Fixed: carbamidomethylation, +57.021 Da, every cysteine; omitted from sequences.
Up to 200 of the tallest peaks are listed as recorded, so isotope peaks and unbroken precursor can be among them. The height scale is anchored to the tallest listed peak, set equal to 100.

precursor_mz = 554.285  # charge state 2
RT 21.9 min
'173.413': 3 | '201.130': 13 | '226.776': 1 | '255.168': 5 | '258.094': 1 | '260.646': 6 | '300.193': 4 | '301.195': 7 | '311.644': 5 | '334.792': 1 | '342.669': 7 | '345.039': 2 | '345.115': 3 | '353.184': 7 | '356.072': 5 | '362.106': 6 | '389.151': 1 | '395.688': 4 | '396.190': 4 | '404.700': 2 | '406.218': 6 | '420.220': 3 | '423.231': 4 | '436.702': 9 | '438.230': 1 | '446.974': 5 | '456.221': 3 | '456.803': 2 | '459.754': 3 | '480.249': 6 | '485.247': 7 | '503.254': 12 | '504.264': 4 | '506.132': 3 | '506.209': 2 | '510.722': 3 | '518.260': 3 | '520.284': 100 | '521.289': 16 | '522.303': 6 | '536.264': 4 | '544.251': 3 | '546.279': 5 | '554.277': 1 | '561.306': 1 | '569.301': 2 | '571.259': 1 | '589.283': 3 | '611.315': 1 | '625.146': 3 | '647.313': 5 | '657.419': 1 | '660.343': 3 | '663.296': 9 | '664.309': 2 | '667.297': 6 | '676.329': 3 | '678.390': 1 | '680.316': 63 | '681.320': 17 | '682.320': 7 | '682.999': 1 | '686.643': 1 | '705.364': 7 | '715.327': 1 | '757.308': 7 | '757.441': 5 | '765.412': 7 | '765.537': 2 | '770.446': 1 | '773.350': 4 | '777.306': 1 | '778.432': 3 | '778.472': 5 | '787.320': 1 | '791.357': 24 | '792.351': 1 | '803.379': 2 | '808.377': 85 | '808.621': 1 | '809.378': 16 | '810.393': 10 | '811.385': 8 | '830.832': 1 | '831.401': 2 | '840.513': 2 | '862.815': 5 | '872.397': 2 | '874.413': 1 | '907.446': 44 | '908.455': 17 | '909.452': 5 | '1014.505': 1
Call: SLVQCPFTR, 0.99
PTMs: only the fixed ones
Chemical formula: C48H78N14O14S
Theoretical neutral mass: 1106.5543 Da
Explained intensity: 62%
Bond coverage: 5 of 8
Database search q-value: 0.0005
Protein: Ectonucleotide pyrophosphatase/phosphodiesterase 1 (ENPP1, A0AC11C3U3)
Protein's organism: Ovis aries
Order not fixed by the main ion series: S1-L2, F7-R9
Peak assignments:
423.23 y3
520.28 y4
260.65 y4++
680.32 y5
808.38 y6
404.70 y6++
907.45 y7
300.19 b3
503.25 y4-NH3
663.30 y5-NH3
791.36 y6-NH3
395.69 y6-H2O++
571.26 b5-NH3
506.21 internal CPFT
521.29 y4 iso1
681.32 y5 iso1
682.32 y5 iso2
809.38 y6 iso1
908.46 y7 iso1
909.45 y7 iso2

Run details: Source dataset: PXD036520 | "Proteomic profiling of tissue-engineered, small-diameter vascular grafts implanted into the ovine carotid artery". Taxonomy: Ovis aries. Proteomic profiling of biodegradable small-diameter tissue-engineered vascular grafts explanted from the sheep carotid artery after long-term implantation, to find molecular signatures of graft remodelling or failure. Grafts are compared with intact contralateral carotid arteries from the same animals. Tissue homogenised in T-PER with protease inhibitors, acetone precipitation, urea, DTT/iodoacetamide, trypsin digestion, stage-tip desalting; label-free shotgun UHPLC-MS/MS on timsTOF Pro. Digest: trypsin. Instrument = timsTOF Pro.